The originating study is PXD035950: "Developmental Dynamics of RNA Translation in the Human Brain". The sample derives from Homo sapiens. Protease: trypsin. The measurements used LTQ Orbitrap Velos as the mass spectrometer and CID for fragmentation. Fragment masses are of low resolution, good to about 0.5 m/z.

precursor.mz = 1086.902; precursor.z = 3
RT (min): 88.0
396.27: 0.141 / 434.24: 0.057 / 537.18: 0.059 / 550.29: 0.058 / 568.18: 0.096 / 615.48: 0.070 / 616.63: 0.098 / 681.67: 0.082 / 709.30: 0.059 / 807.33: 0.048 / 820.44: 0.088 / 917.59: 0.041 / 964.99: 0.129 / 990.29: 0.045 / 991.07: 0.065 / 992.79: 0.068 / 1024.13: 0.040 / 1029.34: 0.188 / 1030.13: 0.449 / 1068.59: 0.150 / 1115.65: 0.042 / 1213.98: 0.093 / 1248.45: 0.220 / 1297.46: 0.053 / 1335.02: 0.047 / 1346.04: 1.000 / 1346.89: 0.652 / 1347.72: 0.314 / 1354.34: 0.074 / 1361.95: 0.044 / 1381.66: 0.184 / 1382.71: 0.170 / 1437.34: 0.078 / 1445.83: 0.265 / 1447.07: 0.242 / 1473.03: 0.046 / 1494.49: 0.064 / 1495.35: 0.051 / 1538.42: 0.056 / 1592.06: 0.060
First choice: not identified
Neutral mass: 3257.684 Da